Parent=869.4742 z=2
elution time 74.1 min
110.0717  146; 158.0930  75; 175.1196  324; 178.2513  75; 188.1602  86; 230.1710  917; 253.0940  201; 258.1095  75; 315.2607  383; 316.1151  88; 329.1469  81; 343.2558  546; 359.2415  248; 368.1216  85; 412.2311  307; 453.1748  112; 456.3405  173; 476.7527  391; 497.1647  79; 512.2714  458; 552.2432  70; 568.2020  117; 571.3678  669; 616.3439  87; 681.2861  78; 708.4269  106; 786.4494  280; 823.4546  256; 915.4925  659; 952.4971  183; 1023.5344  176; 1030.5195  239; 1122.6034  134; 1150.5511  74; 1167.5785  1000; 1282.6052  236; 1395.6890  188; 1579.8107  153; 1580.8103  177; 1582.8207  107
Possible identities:
1) [TMT6plex]-LIDHDEAVQEAIR | 0.99
Modified residues: a TMT 6/10/11-plex tag on the N-terminus | Precursor error: +4.5 ppm | Backbone bonds with an ion: 10 of 12 | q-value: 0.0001 | Protein: ATP-dependent protease ATPase subunit HslU (hslU, B8FRG8) | Location: 247-259
Peak annotations:
110.0717  146 H immonium; 158.0930  75 y1-17; 175.1196  324 y1; 178.2513  75 ?; 188.1602  86 ?; 230.1710  917 cleaved tag; 253.0940  201 internal DH; 258.1095  75 internal QE; 315.2607  383 a1; 316.1151  88 internal DEA; 329.1469  81 internal QEA; 343.2558  546 b1; 359.2415  248 y3; 368.1216  85 internal DHD; 412.2311  307 ?; 453.1748  112 internal HDEA; 456.3405  173 b2; 476.7527  391 b6^2; 497.1647  79 internal DHDE; 512.2714  458 b7^2; 552.2432  70 ?; 568.2020  117 ?; 571.3678  669 b3; 616.3439  87 y5; 681.2861  78 ?; 708.4269  106 b4; 786.4494  280 y7; 823.4546  256 b5; 915.4925  659 y8; 952.4971  183 b6; 1023.5344  176 b7; 1030.5195  239 y9; 1122.6034  134 b8; 1150.5511  74 y10-17; 1167.5785  1000 y10; 1282.6052  236 y11; 1395.6890  188 y12; 1579.8107  153 ?; 1580.8103  177 ?; 1582.8207  107 ?

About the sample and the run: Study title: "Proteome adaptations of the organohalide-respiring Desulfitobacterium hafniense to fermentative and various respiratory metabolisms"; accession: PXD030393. The sample is from Desulfitobacterium hafniense DCB-2. Conditions of this sample: strain: DCB-2; material: cells; extract: OFF-Gel peptide fraction; fraction: 01. Digest: trypsin. Instrument used: Orbitrap Fusion Lumos. Fragmentation used: HCD.